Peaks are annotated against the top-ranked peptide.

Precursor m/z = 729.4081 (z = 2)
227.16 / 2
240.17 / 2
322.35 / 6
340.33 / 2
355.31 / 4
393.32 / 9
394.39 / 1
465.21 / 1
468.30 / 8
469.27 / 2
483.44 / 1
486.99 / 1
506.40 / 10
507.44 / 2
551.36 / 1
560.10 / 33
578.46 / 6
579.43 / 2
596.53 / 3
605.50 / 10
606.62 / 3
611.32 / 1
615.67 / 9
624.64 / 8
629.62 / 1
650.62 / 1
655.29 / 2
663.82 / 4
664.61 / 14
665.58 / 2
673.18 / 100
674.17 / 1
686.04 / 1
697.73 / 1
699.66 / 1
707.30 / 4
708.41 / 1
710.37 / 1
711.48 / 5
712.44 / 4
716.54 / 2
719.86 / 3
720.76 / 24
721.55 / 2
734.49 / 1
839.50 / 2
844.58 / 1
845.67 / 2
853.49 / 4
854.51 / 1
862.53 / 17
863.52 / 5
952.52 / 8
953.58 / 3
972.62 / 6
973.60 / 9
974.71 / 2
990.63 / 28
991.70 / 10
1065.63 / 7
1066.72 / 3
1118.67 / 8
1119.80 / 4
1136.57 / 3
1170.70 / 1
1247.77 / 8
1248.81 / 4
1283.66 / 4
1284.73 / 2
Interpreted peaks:
- 393.32: y(3) +AFR
- 506.40: y(4) +I
- 605.50: y(5) +V
- 862.53: y(7) +QE
- 990.63: y(8) +Q
- 1118.67: y(9) +K
- 560.10: y(9)++
- 1247.77: y(10) +E
- 624.64: y(10)++
- 673.18: y(11)++ +P
- 340.33: b(3) +IPE
- 468.30: b(4) +K
- 596.53: b(5) +Q
- 853.49: b(7) +QE
- 952.52: b(8) +V
- 1065.63: b(9) +I
- 1136.57: b(10) +A
- 1283.66: b(11) +F
- 972.62: y(8)-H2O
- 973.60: y(8)-NH3
- 615.67: y(10)-H2O++
- 578.46: b(5)-H2O
- 720.76: p-H2O++
- 394.39: y(3) isotope
- 469.27: b(4) isotope
- 507.44: y(4) isotope
- 606.62: y(5) isotope
- 854.51: b(7) isotope
- 863.52: y(7) isotope
- 953.58: b(8) isotope
- 974.71: y(8)-NH3 isotope
- 991.70: y(8) isotope
- 1066.72: b(9) isotope
- 1248.81: y(10) isotope
- 1284.73: b(11) isotope
Best hit: IPEKQQEVIAFR
Assignment confidence: 0.99
Modifications: none
Theoretical neutral mass: 1456.8038 Da
Mass error: -1.5 ppm
Intensity explained: 81%
Bonds covered: 10 of 11
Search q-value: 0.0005
Observed mass: 1456.802 Da
Order taken from the database: Q6-E7

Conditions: The material is from Magallana gigas. Sample details: material: gill mitochondria. Protease used: trypsin. Fragmented using CID. Fragments were measured at unit resolution, so match them within 0.5 m/z.